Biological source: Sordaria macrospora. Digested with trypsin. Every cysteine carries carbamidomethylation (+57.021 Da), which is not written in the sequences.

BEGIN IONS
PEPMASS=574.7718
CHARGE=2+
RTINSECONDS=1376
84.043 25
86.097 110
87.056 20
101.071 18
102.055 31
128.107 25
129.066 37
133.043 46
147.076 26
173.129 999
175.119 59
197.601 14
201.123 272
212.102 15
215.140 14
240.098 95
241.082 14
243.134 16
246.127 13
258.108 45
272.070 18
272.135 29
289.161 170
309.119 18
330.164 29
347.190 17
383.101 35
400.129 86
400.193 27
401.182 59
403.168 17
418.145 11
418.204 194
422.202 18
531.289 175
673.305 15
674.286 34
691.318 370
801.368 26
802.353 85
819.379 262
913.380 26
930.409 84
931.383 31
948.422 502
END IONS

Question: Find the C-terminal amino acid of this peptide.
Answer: The residue is arginine (R).

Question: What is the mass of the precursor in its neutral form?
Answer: 1147.529 Da, i.e. (m/z − 1.00728) × 2.

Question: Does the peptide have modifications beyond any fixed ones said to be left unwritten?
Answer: None to report.

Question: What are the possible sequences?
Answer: {"SIEQCLENR": "very high"}

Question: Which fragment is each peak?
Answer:
mz,ion
173.129,a2+
948.422,y7+
691.318,y5+
201.123,b2+
819.379,y6+
418.204,y3+
531.289,y4+
289.161,y2+
86.097,immonium L/I
240.098,int. EQ-H2O
802.353,y6-NH3+
930.409,y7-H2O+
175.119,y1+
133.043,immonium C(cam)
258.108,int. EQ
674.286,y5-NH3+
102.055,immonium E
272.135,y2-NH3+
330.164,b3+
400.193,y3-H2O+
801.368,y6-H2O+
84.043,immonium E-H2O
87.056,immonium N
101.071,immonium Q
243.134,int. IE
673.305,y5-H2O+
215.140,int. IE-CO